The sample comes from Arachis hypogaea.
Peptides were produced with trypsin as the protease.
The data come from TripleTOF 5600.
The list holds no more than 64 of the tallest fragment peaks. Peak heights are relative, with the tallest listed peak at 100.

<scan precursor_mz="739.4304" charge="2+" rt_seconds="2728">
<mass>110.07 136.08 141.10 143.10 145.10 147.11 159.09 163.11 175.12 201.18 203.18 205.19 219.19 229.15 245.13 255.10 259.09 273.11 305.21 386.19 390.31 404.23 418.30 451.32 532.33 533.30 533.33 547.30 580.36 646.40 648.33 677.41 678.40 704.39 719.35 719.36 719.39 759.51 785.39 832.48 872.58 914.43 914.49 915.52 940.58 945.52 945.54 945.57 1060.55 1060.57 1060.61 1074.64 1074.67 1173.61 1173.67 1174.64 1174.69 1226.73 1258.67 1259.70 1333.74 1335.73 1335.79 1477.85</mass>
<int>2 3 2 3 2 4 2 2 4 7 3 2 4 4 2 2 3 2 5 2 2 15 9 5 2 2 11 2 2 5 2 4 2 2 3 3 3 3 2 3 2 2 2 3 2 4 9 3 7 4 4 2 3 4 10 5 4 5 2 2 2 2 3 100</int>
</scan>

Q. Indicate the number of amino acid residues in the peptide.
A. Number of residues: 11.

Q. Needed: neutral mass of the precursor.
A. First m/z − 1.00728, then × 2: 1476.846 Da.

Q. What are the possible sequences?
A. (+304.21)-LDLLLSDAASR (99%)

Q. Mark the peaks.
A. 175.12 is y1 | 404.23 is y4 | 719.36 is y7 | 945.54 is y9 | 1060.57 is y10 | 418.30 is b1 | 533.33 is b2 | 646.40 is b3 | 759.51 is b4 | 872.58 is b5 | 1074.64 is b7 | 245.13 is y2-NH3 | 390.31 is a1

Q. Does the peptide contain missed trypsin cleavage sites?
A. None present.

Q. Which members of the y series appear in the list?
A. y1, y4, y7, y9 and y10.